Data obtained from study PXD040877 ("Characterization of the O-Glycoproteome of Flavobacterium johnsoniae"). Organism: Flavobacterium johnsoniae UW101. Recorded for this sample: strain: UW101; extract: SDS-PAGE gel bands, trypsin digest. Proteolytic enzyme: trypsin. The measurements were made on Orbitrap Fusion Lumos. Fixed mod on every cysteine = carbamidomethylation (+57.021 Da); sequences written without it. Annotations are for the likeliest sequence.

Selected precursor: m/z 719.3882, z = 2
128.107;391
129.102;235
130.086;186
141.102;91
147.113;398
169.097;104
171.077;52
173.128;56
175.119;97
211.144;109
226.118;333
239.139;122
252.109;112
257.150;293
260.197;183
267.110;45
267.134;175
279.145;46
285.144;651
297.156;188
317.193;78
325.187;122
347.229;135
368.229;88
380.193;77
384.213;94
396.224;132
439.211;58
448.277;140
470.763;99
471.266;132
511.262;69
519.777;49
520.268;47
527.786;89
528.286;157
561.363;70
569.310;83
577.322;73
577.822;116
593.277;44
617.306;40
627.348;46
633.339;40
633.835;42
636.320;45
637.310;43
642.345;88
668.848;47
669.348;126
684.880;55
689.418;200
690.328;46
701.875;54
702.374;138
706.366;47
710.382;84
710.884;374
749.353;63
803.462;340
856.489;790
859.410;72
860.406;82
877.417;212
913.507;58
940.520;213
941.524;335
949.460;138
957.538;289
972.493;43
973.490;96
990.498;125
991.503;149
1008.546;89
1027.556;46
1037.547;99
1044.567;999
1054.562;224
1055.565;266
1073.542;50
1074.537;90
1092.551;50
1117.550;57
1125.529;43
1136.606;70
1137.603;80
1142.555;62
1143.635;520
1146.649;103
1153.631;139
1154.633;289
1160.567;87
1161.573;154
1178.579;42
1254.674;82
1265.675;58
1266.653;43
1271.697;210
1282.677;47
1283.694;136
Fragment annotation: 147.113: y1, 260.197: y2, 347.229: y3, 448.277: y4, 561.363: y5, 689.418: y7, 803.462: y8, 940.520: y9, 470.763: y9^2+, 1054.562: y10, 527.786: y10^2+, 1153.631: y11, 577.322: y11^2+, 1282.677: y12, 285.144: b2, 384.213: b3, 749.353: b6, 877.417: b8, 439.211: b8^2+, 990.498: b9, 1178.579: b11, 129.102: y1-H2O, 130.086: y1-NH3, 1136.606: y11-NH3, 267.134: b2-H2O, 617.306: b5-H2O, 859.410: b8-H2O, 972.493: b9-H2O, 1073.542: b10-H2O, 1160.567: b11-H2O, 128.107: a1, 257.150: a2, 710.382: p-H2O^2+, 252.109: int. NH, 991.503: b9 isotope, 1055.565: y10 isotope, 1137.603: y11-NH3 isotope
Ranking:
* [Acetyl]-LEVNHNGALTSLK (moderate)